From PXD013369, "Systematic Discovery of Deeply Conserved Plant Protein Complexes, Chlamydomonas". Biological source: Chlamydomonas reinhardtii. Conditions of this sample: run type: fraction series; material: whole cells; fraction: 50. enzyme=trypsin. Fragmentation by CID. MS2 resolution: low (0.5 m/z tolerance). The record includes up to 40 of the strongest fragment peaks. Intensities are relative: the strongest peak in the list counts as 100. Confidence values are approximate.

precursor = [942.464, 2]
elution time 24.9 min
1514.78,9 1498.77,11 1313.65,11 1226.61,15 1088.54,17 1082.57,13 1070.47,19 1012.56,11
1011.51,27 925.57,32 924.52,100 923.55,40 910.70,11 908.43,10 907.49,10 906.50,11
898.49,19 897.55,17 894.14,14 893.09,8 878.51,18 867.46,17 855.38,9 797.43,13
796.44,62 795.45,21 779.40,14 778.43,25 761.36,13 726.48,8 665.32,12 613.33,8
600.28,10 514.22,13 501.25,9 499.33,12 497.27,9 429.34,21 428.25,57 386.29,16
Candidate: AVGAAGGSSGSAGSAPVVDGPGR [secure]
PTMs: none; Monoisotopic mass: 1882.9133 Da; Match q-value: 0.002; Source protein: Ubiquitin carboxyl-terminal hydrolase (CHLRE_02g080350v5, A0A2K3E0J5); Location: 863-885; Organism: Chlamydomonas reinhardtii; Peptide ends: one end was not made by the enzyme
Labelled peaks: 386.29 y4; 501.25 y5; 600.28 y6; 796.44 y8; 867.46 y9; 1011.51 y11; 1082.57 y12; 1226.61 y14; 1313.65 y15; 1514.78 y18; 1088.54 b15; 1498.77 b19; 778.43 y8-H2O; 497.27 y11-H2O^2+; 855.38 b12-H2O; 1070.47 b15-H2O; 797.43 y8 isotope; 1012.56 y11 isotope